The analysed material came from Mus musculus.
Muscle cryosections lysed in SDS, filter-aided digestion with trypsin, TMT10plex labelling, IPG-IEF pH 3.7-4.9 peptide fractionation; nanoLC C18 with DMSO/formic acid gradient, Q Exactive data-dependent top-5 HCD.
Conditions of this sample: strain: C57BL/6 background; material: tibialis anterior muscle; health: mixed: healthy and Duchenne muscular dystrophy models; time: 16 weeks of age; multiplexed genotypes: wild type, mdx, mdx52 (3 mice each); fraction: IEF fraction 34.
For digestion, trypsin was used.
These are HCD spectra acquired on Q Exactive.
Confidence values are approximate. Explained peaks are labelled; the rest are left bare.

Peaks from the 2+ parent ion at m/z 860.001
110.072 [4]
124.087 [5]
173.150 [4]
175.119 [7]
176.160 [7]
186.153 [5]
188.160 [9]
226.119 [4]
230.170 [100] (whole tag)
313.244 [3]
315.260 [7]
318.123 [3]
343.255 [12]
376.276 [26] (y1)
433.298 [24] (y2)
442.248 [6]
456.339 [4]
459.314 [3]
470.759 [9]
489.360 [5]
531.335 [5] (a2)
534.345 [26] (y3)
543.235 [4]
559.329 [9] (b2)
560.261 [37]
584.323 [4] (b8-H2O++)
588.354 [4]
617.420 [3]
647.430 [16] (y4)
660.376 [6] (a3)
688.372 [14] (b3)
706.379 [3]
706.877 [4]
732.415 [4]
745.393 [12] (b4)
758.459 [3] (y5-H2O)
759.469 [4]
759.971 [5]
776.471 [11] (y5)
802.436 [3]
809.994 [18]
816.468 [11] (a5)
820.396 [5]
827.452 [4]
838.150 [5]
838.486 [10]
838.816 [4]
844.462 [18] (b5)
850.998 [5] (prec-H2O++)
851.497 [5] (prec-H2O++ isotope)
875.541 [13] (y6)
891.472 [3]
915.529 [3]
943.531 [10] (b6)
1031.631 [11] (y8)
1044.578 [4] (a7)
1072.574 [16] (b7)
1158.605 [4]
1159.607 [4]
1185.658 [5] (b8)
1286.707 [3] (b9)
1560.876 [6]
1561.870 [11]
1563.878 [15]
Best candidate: (+229.16)-TK(+100.02)EGVVEITGK(+229.16) 90%
Modifications: a TMT 6/10/11-plex tag on the N-terminus, succinylation on K2 and a TMT 6/10/11-plex tag on K11
Monoisotopic mass: 1717.9868 Da
Cleavages seen: 9 of 10
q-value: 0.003
Organism: Mus musculus
Precursor neutral mass: 1717.987 Da